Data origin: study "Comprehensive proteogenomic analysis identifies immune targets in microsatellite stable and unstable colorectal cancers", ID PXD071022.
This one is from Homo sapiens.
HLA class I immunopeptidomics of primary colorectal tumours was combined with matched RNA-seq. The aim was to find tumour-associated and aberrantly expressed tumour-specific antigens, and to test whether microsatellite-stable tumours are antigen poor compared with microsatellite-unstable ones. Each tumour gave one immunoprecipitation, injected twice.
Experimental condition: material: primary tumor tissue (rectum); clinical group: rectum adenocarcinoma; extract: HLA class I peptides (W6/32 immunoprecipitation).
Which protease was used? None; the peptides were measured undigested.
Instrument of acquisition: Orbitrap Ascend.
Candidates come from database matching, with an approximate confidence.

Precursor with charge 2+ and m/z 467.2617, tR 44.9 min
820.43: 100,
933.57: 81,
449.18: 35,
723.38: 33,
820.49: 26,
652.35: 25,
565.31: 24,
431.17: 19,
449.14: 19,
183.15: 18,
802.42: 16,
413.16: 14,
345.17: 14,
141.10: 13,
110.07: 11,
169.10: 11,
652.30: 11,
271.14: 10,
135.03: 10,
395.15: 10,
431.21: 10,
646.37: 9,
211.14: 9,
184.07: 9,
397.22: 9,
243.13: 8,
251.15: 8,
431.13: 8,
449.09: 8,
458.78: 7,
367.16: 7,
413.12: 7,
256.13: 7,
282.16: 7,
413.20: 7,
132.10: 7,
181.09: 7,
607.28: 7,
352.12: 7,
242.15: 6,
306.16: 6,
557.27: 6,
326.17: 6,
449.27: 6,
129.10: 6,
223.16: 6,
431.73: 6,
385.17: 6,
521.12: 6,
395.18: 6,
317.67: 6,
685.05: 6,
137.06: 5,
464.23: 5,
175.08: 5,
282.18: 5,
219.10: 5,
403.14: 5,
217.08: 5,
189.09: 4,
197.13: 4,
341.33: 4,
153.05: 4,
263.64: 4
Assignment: LPASPAHQL
Estimated probability: 99%
Formula: C42H68N12O12; Calculated mass: 932.5080 Da; Precursor error: +0.9 ppm; Share of listed intensity explained: 37%; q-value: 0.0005; From protein: Histone-lysine N-methyltransferase, H3 lysine-79 specific (DOT1L, Q8TEK3); Protein's organism: Homo sapiens; Measured neutral mass: 932.509 Da; Order not shown by the fragments: P5-A6, H7-Q8
Annotated peaks: 132.10: y1 | 397.22: y3 | 565.31: y5 | 652.35: y6 | 723.38: y7 | 820.43: y8 | 211.14: b2 | 282.18: b3 | 802.42: b8 | 242.15: y2-H2O | 243.13: y2-NH3 | 317.67: y6-H2O++ | 183.15: a2 | 256.13: internal-PAS | 306.16: internal-PAH | 110.07: imm H